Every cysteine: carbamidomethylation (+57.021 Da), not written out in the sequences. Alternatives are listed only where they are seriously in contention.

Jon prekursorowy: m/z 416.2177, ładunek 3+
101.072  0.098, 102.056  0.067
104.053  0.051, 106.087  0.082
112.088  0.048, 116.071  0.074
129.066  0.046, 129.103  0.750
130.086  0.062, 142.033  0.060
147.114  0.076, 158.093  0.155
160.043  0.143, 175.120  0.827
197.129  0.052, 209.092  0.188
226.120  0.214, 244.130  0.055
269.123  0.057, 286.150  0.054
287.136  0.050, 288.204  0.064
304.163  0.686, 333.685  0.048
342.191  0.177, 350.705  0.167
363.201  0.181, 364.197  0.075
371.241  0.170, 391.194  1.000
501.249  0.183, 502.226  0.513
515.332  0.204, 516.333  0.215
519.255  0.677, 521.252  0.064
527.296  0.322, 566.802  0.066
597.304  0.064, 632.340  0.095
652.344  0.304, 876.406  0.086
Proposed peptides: {"NKKDELQSER": 0.99}
Chemical formula: C50H87N17O20 | Theoretical neutral mass: 1245.6313 Da | Error: -0.0 ppm | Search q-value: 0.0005 | Precursor neutral mass: 1245.631 Da
Matched peaks:
y1: 175.12
y2: 304.16
y3: 391.19
y4: 519.26
y5: 632.34
y7: 876.41
y9^2: 566.80
b3: 371.24
y1-NH3: 158.09
y2-H2O: 286.15
y2-NH3: 287.14
y4-H2O: 501.25
y4-NH3: 502.23
b2-NH3: 226.12
b5-H2O: 597.30
int(KD): 244.13
Q immonium: 101.07
E immonium: 102.06
R-NH3 immonium: 112.09

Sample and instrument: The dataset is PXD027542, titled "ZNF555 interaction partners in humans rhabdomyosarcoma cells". The sample analysed here came from Homo sapiens. Sample details: strain: TE671; material: nuclear extract; health: rhabdomyosarcoma; genotype: control without bait; treatment: anti-FLAG pull-down; extract: anti-FLAG immunopurified eluate. Digestion was done with trypsin. Instrument = Q Exactive HF; fragmentation = HCD.